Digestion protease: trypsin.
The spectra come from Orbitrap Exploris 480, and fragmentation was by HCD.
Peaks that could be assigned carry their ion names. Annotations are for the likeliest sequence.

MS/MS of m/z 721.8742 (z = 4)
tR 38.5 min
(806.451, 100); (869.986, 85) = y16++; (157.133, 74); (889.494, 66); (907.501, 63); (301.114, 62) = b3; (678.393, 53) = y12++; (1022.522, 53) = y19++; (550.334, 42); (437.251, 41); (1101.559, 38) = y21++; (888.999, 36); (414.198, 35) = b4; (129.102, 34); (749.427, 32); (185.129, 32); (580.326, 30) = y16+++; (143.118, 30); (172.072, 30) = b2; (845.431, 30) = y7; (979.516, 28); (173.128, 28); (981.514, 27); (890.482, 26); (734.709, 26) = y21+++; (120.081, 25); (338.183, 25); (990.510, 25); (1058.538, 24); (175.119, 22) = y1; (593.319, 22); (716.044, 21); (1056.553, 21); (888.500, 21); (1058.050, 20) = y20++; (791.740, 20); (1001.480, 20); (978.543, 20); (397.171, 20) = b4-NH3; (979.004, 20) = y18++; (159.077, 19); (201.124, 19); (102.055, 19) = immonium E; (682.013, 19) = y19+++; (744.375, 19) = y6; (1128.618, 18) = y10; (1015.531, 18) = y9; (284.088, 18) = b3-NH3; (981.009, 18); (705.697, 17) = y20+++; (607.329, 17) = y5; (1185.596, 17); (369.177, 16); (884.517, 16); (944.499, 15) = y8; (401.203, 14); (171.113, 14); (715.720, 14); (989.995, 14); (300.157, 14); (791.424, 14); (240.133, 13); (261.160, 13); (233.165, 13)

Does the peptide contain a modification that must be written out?
No, none to report.

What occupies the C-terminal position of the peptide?
Arginine, i.e. R.

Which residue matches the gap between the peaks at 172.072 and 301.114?
The gap comes to 129.042. The residue that fits is glutamate (E), residue mass 129.043.

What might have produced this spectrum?
GNELVGLSASCDPSAQKVLAVTHTMISR
Certainty: 99%
Likely interfering peptide: AIDTLKLEGDEATGAQIVYR (3+), giving b2 185.13, b3 300.16, y2 338.18, b4 401.20, y3 437.25, y4 550.33, y6 749.43, y7 806.45, y8 907.50, y9 978.54, b10 1056.55, b11 1185.60